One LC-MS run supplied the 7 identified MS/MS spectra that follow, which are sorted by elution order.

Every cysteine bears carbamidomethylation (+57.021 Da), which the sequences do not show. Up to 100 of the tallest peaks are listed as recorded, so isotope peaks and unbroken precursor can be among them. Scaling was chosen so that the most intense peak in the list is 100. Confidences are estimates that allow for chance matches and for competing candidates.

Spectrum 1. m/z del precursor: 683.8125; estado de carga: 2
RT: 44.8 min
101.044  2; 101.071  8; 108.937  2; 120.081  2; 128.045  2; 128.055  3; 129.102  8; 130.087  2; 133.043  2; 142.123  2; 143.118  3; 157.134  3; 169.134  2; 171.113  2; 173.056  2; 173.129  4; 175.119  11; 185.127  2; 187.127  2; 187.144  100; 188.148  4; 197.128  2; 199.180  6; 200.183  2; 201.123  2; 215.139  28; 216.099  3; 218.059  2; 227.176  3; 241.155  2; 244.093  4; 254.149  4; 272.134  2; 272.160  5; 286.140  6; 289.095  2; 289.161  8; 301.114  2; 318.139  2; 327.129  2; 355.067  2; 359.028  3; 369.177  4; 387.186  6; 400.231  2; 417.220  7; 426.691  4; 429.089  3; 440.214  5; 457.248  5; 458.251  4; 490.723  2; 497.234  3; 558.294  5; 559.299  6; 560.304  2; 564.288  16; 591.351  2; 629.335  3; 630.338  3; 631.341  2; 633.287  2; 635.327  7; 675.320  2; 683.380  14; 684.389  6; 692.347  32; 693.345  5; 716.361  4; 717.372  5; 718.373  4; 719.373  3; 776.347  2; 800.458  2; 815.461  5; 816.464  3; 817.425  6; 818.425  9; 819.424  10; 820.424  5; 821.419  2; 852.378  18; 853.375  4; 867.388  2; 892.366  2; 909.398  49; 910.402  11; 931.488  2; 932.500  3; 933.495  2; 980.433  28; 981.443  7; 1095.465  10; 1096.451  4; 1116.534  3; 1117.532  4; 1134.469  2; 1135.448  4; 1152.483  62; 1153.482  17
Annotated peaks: Q immonium at 101.071 | F immonium at 120.081 | C(cam) immonium at 133.043 | int LG-CO at 143.118 | int LG at 171.113 | int GD at 173.056 | y1 at 175.119 | a2 at 187.144 | a2 iso1 at 188.148 | b2-H2O at 197.128 | b2 at 215.139 | int GC at 218.059 | int GDA at 244.093 | b3-H2O at 254.149 | y2-NH3 at 272.134 | b3 at 272.160 | int LGD at 286.140 | int AGC at 289.095 | y2 at 289.161 | int GDAG at 301.114 | b4-H2O at 369.177 | b4 at 387.186 | y3 at 417.220 | y7 2+ at 426.691 | b5-H2O at 440.214 | y9 2+ at 490.723 | b6-H2O at 497.234 | y4 at 564.288 | y12 2+ at 633.287 | y5 at 635.327 | y6-NH3 at 675.320 | y6 at 692.347 | y6 iso1 at 693.345 | y7 at 852.378 | y7 iso1 at 853.375 | y8-NH3 at 892.366 | y8 at 909.398 | y8 iso1 at 910.402 | y9 at 980.433 | y9 iso1 at 981.443 | y10 at 1095.465 | y11-H2O at 1134.469 | y11-NH3 at 1135.448 | y11 at 1152.483 | y11 iso1 at 1153.482
Hits: {"TLGDAGCGAFQNR": "99%"}
Precursor mass error: +0.7 ppm
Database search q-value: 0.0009
Protein match: peroxidase (AXG93_1847s1510, A0A176VIS0)
Organism: Marchantia polymorpha
Cleavage: one end was not made by the enzyme

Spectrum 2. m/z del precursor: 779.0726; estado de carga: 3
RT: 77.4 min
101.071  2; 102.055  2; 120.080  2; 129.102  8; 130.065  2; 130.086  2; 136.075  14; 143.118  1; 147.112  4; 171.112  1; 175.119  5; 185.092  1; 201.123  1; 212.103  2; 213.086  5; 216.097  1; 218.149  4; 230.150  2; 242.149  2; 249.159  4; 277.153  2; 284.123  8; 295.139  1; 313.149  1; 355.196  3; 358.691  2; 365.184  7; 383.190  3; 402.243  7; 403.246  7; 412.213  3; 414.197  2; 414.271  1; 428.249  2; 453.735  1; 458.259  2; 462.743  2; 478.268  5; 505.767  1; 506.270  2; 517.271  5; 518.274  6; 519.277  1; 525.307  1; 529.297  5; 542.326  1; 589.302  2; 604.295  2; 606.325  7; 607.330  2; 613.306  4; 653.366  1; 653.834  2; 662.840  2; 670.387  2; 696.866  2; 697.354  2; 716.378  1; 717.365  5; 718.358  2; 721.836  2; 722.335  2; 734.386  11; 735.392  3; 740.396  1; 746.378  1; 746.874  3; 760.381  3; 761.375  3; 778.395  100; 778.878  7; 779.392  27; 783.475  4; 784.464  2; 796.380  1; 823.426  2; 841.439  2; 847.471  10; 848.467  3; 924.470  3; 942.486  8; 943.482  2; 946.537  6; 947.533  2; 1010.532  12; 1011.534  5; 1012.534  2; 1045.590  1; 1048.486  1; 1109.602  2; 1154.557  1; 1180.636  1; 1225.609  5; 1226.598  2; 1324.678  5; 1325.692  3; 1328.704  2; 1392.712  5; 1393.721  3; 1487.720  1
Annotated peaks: Q immonium at 101.071 | y1-H2O at 129.102 | y1-NH3 at 130.086 | Y immonium at 136.075 | int AV-CO at 143.118 | y1 at 147.112 | int AV at 171.112 | int PD-CO at 185.092 | y2-NH3 at 201.123 | int PN at 212.103 | int PD at 213.086 | int NT at 216.097 | y2 at 218.149 | b2 at 230.150 | int LQ at 242.149 | int YL-CO at 249.159 | int YL at 277.153 | int DAP at 284.123 | int PNT-H2O at 295.139 | int PNT at 313.149 | y3 at 365.184 | int PDAV at 383.190 | b8-H2O 2+ at 412.213 | int PNTT at 414.197 | y4-CH4SO at 414.271 | int KLDA at 428.249 | b4 at 458.259 | b9-H2O 2+ at 462.743 | y4 at 478.268 | y8 2+ at 505.767 | y8 2+ iso1 at 506.270 | b5 at 529.297 | y5-CH4SO at 542.326 | y5-NH3 at 589.302 | b12-H2O 2+ at 604.295 | y5 at 606.325 | y5 iso1 at 607.330 | b12 2+ at 613.306 | b13-H2O 2+ at 653.834 | b13 2+ at 662.840 | y6-CH4SO at 670.387 | y12 2+ at 696.866 | y6-NH3 at 717.365 | y6 at 734.386 | y6 iso1 at 735.392 | b7 at 740.396 | y7-CH4SO at 783.475 | b8-H2O at 823.426 | b8 at 841.439 | y7 at 847.471 | y7 iso1 at 848.467 | b9-H2O at 924.470 | b9 at 942.486 | b9 iso1 at 943.482 | y8-CH4SO at 946.537 | y8-CH4SO iso1 at 947.533 | y8 at 1010.532 | y8 iso1 at 1011.534 | y8 iso2 at 1012.534 | y9 at 1109.602 | b11 at 1154.557 | y10 at 1180.636 | b12 at 1225.609 | b13 at 1324.678 | b13 iso1 at 1325.692 | y12 at 1392.712 | y12 iso1 at 1393.721 | b14 at 1487.720
Hits: {"TKLDAPNTTPDAVYLQQLM(+15.99)AK with an M+1 precursor": "99%"}
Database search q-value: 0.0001

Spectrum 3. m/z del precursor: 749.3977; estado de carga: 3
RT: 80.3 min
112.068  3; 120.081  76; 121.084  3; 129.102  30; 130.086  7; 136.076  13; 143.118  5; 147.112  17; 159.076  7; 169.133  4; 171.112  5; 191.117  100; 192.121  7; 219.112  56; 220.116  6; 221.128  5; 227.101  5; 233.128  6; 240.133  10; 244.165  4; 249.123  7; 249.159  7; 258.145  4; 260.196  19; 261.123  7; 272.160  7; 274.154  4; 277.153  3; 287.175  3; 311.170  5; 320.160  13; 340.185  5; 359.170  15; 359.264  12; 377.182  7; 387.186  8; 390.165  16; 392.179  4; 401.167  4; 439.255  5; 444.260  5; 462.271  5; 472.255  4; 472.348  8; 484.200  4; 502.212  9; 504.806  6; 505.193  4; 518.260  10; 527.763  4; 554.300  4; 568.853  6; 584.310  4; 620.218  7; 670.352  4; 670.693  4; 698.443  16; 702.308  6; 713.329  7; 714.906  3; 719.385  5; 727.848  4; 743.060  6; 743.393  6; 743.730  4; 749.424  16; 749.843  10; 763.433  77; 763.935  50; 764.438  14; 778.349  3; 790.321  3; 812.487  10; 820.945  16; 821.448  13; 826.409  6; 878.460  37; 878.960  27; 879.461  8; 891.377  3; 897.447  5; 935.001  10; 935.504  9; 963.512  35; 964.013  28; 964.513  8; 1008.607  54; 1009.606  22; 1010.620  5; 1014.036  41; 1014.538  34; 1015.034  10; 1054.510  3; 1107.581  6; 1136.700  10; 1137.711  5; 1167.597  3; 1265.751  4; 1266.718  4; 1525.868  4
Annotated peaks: F immonium at 120.081 | F immonium iso1 at 121.084 | y1-H2O at 129.102 | y1-NH3 at 130.086 | Y immonium at 136.076 | int GI-CO at 143.118 | y1 at 147.112 | int TG at 159.076 | int GI at 171.112 | a2 at 191.117 | a2 iso1 at 192.121 | b2 at 219.112 | b2 iso1 at 220.116 | int FT-CO at 221.128 | int PE at 227.101 | int PY-CO at 233.128 | int EK-H2O at 240.133 | int FT at 249.123 | int EK at 258.145 | y2 at 260.196 | int PY at 261.123 | int TGI at 272.160 | int PVN at 311.170 | b3 at 320.160 | int PEI at 340.185 | b4-H2O at 359.170 | y3 at 359.264 | b4 at 377.182 | int TGID at 387.186 | int PYE at 390.165 | int GIDD at 401.167 | int PEIV at 439.255 | b5-H2O at 472.255 | y4 at 472.348 | y9 2+ at 504.806 | int DPYE at 505.193 | int PYEK at 518.260 | y10 2+ at 568.853 | y6 at 698.443 | b7-H2O at 702.308 | y12 2+ at 714.906 | parent-H2O 3+ at 743.060 | parent-H2O 3+ iso1 at 743.393 | parent-H2O 3+ iso2 at 743.730 | y13 2+ at 763.433 | y13 2+ iso1 at 763.935 | y13 2+ iso2 at 764.438 | y7 at 812.487 | y14 2+ at 820.945 | y14 2+ iso1 at 821.448 | y15 2+ at 878.460 | y15 2+ iso1 at 878.960 | y15 2+ iso2 at 879.461 | y16 2+ at 935.001 | y16 2+ iso1 at 935.504 | y17 2+ at 963.512 | y17 2+ iso1 at 964.013 | y17 2+ iso2 at 964.513 | y9 at 1008.607 | y9 iso1 at 1009.606 | y18 2+ at 1014.036 | y18 2+ iso1 at 1014.538 | y18 2+ iso2 at 1015.034 | y10 at 1136.700 | y10 iso1 at 1137.711 | y11 at 1265.751 | y13 at 1525.868
Hits: {"AFTGIDDPYEKPVNPEIVIK with an M+1 precursor": "99%"}
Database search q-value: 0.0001
Protein match: Adenylyl-sulfate kinase (AXG93_1774s1240, A0A176W1S9)
Organism: Marchantia polymorpha

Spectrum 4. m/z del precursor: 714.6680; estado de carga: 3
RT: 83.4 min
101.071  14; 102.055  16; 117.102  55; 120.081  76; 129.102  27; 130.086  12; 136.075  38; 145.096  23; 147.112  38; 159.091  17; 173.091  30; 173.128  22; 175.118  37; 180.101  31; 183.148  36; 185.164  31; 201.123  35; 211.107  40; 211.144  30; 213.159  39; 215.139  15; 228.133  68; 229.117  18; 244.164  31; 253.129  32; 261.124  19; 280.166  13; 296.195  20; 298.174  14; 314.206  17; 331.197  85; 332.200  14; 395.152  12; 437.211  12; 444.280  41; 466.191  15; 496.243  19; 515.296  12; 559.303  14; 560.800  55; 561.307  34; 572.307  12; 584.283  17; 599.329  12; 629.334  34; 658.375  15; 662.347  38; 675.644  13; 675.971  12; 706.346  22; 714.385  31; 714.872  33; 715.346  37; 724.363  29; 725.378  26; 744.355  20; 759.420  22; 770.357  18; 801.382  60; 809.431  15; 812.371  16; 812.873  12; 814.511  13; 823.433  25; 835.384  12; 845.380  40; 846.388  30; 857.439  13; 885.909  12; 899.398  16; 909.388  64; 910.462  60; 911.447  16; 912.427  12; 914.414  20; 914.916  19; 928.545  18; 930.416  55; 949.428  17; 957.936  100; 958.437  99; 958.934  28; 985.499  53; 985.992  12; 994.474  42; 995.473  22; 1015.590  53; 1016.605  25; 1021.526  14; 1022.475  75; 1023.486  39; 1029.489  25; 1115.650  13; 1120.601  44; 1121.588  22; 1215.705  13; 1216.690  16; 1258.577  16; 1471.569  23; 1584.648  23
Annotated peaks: Q immonium at 101.071 | F immonium at 120.081 | y1-H2O at 129.102 | y1-NH3 at 130.086 | Y immonium at 136.075 | y1 at 147.112 | b2-NH3 at 211.107 | b2 at 228.133 | int LPS-H2O at 280.166 | int LPS at 298.174 | y3 at 331.197 | y3 iso1 at 332.200 | y4 at 444.280 | y5 at 559.303 | y6 at 658.375 | y7 at 759.420 | y15 2+ at 812.371 | y15 2+ iso1 at 812.873 | y16 2+ at 885.909 | y17 2+ at 914.414 | y17 2+ iso1 at 914.916 | y18-NH3 2+ at 949.428 | y18 2+ at 957.936 | y18 2+ iso1 at 958.437 | y18 2+ iso2 at 958.934 | y12 at 1258.577
Hits: {"VQSGFTTYSGEGFTVDLPSK and a sodium ion in place of a proton (+21.982 Da), position not fixed by the fragments": "90%"}

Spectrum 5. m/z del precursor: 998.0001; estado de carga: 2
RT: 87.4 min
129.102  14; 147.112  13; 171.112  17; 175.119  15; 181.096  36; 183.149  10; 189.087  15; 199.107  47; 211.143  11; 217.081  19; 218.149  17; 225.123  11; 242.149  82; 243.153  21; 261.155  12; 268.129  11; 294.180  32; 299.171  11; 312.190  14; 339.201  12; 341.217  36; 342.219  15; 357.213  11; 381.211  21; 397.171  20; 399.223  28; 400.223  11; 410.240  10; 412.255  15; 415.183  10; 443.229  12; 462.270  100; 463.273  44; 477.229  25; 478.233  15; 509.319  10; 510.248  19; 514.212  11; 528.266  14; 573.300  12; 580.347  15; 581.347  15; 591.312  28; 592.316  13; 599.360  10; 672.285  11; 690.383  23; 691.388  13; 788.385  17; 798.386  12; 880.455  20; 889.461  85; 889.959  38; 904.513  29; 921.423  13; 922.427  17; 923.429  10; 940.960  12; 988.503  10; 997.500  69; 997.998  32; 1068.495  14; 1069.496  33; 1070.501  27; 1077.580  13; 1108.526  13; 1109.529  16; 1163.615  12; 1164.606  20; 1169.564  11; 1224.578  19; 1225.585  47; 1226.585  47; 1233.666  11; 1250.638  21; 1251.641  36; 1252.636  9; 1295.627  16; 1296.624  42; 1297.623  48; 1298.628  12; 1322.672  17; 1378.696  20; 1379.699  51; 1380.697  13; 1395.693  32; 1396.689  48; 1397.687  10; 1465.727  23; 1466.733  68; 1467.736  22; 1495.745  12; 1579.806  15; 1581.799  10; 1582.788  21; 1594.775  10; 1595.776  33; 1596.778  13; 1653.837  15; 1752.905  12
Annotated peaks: y1-H2O at 129.102 | y1 at 147.112 | a2 at 189.087 | b2 at 217.081 | y2 at 218.149 | int PTL-H2O at 294.180 | int PTL at 312.190 | b4-H2O at 397.171 | int PTLS at 399.223 | int PTLS iso1 at 400.223 | b4 at 415.183 | y4 at 462.270 | y4 iso1 at 463.273 | b5-H2O at 510.248 | b5 at 528.266 | y5-H2O at 573.300 | y5 at 591.312 | y5 iso1 at 592.316 | y6 at 690.383 | y6 iso1 at 691.388 | y17-NH3 2+ at 880.455 | y10 at 1163.615 | y11 at 1250.638 | y11 iso1 at 1251.641 | y11 iso2 at 1252.636 | y13 at 1378.696 | y13 iso1 at 1379.699 | y13 iso2 at 1380.697 | y14 at 1465.727 | y14 iso1 at 1466.733 | y14 iso2 at 1467.736
Hits: {"SEPTLSGASSSWIVEPFAK with an M+2 precursor": "99%"}
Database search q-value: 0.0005

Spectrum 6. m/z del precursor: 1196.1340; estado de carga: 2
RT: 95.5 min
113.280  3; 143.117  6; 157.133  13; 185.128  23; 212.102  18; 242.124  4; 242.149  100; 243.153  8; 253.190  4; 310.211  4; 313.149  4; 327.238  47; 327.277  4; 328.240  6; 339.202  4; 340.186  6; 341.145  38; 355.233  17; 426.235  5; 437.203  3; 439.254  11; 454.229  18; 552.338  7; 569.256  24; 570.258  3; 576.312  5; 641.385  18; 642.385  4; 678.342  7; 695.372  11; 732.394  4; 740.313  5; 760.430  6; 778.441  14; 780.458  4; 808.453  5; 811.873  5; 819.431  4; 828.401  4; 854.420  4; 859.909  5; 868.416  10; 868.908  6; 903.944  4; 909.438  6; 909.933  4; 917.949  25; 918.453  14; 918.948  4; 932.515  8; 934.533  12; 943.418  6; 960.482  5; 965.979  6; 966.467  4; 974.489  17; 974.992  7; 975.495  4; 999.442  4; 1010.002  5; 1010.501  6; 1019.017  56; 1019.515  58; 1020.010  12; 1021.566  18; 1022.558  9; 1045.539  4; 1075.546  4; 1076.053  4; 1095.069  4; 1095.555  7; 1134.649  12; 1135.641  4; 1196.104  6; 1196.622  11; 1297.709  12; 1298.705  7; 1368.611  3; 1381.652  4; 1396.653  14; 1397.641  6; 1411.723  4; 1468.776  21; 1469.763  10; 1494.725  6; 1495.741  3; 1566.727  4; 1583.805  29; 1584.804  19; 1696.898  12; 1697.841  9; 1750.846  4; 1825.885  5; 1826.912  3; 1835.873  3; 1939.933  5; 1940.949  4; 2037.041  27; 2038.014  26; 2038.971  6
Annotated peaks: a2 at 157.133 | b2 at 185.128 | int PN at 212.102 | b3 at 242.149 | b3 iso1 at 243.153 | a4 at 327.238 | a4 iso1 at 328.240 | int PEL at 340.186 | int PNE at 341.145 | b4 at 355.233 | int PELV at 439.254 | int LPNE at 454.229 | int PELVL at 552.338 | int PNEID at 569.256 | int PNEID iso1 at 570.258 | y6 at 641.385 | y6 iso1 at 642.385 | b7-NH3 at 678.342 | b7 at 695.372 | y7-H2O at 760.430 | y7 at 778.441 | a8 at 780.458 | b8 at 808.453 | y9 at 934.533 | y19-H2O 2+ at 1010.002 | y19-NH3 2+ at 1010.501 | y19 2+ at 1019.017 | y19 2+ iso1 at 1019.515 | y19 2+ iso2 at 1020.010 | y10 at 1021.566 | b20 2+ at 1045.539 | b21 2+ at 1095.069 | y21-NH3 2+ at 1095.555 | y11 at 1134.649 | y12 at 1297.709 | y12 iso1 at 1298.705 | y14 at 1468.776 | y15 at 1583.805 | y15 iso1 at 1584.804 | y16 at 1696.898 | y19 at 2037.041
Hits: {"ALGLPNEIDGNYLSGVHPELVLA": "99%"}
Precursor mass error: +2.2 ppm
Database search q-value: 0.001
Protein match: Thiamine thiazole synthase, chloroplastic (THI1, A0A176WS53)
Organism: Marchantia polymorpha
Cleavage: one end was not made by the enzyme

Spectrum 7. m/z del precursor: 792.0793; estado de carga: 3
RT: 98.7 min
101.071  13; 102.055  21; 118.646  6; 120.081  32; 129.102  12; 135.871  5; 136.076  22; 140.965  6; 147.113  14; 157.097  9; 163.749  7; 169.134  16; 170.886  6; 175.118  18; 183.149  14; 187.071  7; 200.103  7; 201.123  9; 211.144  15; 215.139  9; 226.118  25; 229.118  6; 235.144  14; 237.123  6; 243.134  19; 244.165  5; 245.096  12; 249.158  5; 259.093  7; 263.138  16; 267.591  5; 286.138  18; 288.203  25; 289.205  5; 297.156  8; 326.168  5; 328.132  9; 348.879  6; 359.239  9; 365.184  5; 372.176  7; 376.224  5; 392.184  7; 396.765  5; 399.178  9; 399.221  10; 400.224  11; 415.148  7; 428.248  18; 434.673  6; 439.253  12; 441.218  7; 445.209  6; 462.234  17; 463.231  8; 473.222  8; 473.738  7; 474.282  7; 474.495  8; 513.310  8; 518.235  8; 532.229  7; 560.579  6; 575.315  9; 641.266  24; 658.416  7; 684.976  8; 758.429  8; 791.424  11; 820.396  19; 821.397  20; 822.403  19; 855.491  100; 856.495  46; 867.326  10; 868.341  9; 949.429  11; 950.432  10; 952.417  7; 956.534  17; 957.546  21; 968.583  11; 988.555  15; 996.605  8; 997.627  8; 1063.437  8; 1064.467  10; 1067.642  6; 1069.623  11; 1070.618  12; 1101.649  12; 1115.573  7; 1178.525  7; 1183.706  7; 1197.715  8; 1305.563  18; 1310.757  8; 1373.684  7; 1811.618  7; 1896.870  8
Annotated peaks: E immonium at 102.055 | Y immonium at 136.076 | y1 at 175.118 | a2 at 235.144 | b2 at 263.138 | y2 at 288.203 | y2 iso1 at 289.205 | b3 at 392.184 | y7 2+ at 428.248 | int PVLE at 439.253 | int PM(+15.99)PV at 441.218 | b4-H2O at 445.209 | y6 at 758.429 | y7 at 855.491 | y7 iso1 at 856.495 | b7 at 867.326 | y8 at 968.583 | b9 at 1063.437 | y9 at 1067.642 | b11 at 1305.563
Hits: {"YVEACPM(+15.99)PVLEVLPLIEDIR with an M+2 precursor": "85%"}
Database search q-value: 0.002
Protein match: Light-independent protochlorophyllide reductase iron-sulfur ATP-binding protein (chlL, P06267)
Organism: Marchantia polymorpha

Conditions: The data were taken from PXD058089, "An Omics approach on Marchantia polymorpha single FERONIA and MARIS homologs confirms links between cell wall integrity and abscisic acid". The sample was prepared from Marchantia polymorpha. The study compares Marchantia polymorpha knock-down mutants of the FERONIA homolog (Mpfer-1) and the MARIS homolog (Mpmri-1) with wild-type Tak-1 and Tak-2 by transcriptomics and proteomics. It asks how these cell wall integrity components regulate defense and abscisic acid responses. Conditions of this sample: run type: fraction series; material: thallus with rhizoids; pooled conditions: Tak-1, Tak-2, Mpfer-1, Mpmri-1; extract: strong cation exchange fractionation; fraction: SCX fraction 6. Protease for the digest: trypsin. Acquisition: HCD on Q Exactive Plus.